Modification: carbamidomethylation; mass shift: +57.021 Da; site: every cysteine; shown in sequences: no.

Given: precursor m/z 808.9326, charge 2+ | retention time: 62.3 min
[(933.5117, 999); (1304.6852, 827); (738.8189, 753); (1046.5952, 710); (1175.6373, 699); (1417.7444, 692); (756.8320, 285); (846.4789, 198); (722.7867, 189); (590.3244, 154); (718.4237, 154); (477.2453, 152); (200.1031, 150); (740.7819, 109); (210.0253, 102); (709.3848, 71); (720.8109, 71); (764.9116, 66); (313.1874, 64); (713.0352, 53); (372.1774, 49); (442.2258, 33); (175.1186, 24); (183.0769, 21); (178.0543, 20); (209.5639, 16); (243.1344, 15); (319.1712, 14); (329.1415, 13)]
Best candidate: AQLEELSQKLGTGSR
Assignment confidence: 99%
Modifications: none
Calculated mass: 1615.8529 Da
Precursor mass error: -1.4 ppm
Explained intensity: 65%
Precursor neutral mass: 1615.851 Da
Order not fixed by the main ion series: A1-Q2, G11-T12, G13-S14
Labelled peaks:
mz,ion
175.1186,y1+
183.0769,b2-NH3+
200.1031,b2+
243.1344,int LE
313.1874,b3+
319.1712,y3+
372.1774,int LEE
442.2258,b4+
477.2453,y5+
590.3244,y6+
709.3848,y13++
718.4237,y7+
846.4789,y8+
933.5117,y9+
1046.5952,y10+
1175.6373,y11+
1304.6852,y12+

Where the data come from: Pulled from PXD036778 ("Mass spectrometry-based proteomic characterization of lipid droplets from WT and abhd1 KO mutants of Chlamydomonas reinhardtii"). Sample: Chlamydomonas reinhardtii. Sample details: material: isolated lipid droplets; treatment: nitrogen starvation; genotype: abhd1-2 knockout. Proteins were digested with trypsin. Analysis was carried out on Q Exactive HF.